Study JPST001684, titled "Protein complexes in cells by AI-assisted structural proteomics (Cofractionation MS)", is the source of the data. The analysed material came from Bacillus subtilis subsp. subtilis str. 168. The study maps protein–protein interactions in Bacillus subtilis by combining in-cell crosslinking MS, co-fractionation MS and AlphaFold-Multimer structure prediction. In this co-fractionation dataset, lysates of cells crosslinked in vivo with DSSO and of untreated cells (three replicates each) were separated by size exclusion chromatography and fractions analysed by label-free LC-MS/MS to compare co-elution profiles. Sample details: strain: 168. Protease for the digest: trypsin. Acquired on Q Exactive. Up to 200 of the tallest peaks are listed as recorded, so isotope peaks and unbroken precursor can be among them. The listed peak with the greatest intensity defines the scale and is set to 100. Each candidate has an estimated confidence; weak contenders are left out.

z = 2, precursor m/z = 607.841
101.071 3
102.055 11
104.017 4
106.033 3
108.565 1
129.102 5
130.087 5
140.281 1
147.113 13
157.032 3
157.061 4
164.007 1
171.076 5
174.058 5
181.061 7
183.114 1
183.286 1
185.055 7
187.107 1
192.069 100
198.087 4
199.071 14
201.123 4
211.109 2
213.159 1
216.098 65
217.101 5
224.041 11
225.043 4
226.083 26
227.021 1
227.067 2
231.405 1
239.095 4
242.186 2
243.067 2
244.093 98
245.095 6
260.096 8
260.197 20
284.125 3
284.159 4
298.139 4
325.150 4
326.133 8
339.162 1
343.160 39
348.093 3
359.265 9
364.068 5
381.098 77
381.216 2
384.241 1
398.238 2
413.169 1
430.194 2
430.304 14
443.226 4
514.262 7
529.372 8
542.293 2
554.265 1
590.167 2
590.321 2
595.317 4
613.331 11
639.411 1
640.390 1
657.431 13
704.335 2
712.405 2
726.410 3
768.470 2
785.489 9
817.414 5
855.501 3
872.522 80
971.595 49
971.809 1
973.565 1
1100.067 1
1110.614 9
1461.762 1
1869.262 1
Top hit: NEVSQQVAVLK
Reliability: near certain, 99%
Lower-ranked matches: none
Molecular formula: C52H91N15O18; Share of listed intensity explained: 59%; Species: Bacillus subtilis
Identified fragments:
| m/z | ion |
|---|---|
| 244.09 | b2 |
| 872.52 | y8 |
| 216.10 | a2 |
| 971.60 | y9 |
| 343.16 | b3 |
| 226.08 | b2-H2O |
| 260.20 | y2 |
| 430.30 | y4 |
| 147.11 | y1 |
| 657.43 | y6 |
| 102.06 | imm(E) |
| 785.49 | y7 |
| 359.27 | y3 |
| 326.13 | b3-NH3 |
| 529.37 | y5 |
| 245.10 | b2 isotope |
| 130.09 | y1-NH3 |
| 129.10 | y1-H2O |
| 217.10 | a2 isotope |
| 443.23 | int. VSQQ |
| 325.15 | b3-H2O |
| 101.07 | imm(Q) |
| 855.50 | y8-NH3 |
| 768.47 | y7-NH3 |
| 242.19 | y2-H2O |
| 430.19 | b4 |
| 227.07 | b2-NH3 |
| 398.24 | int. QVAV |
| 413.17 | b4-NH3 |
| 213.16 | int. VL |
| 187.11 | int. VS |